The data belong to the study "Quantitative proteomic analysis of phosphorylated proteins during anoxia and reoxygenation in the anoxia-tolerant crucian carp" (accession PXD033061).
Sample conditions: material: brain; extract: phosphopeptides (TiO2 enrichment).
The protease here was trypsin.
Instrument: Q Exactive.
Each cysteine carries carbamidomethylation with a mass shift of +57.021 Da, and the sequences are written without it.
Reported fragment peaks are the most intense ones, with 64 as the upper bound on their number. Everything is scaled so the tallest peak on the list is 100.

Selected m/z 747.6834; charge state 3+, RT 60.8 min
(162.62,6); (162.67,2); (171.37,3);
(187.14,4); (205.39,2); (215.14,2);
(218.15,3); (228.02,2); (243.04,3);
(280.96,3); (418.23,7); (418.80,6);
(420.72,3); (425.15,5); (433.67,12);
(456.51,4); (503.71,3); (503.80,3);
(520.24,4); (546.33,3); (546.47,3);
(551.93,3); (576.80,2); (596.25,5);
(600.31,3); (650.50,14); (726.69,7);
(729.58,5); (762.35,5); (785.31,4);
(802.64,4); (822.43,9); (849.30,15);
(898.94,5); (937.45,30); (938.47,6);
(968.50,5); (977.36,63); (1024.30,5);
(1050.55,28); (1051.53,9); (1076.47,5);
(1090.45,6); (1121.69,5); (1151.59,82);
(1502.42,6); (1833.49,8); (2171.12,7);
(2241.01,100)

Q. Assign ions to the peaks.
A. 218.15 y2, 418.23 y4, 546.33 y5, 822.43 y7, 937.45 y8, 1050.55 y9, 1151.59 y10, 849.30 b7, 425.15 b7 2+, 977.36 b8, 1090.45 b9, 596.25 b10 2+, 187.14 internal-IT-CO, 215.14 internal-IT, 520.24 internal-DEFK

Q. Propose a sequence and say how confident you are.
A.
1. M[Oxidation]DKNNDDQITLDEFKEAAK: secure, 99%

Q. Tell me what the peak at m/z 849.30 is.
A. The ion at m/z 849.30 is b7, corresponding to the first 7 residues (MDKNNDD), charge 1+.

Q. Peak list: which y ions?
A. y2, y4, y5, y7, y8, y9 and y10.

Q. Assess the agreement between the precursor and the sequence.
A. Calculation gives m/z 747.6828, hence an error of +0.7 ppm.

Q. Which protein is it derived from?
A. Visinin-like protein 1b (vsnl1b, A0A6P6LMU4, Carassius auratus), residues 158 to 176.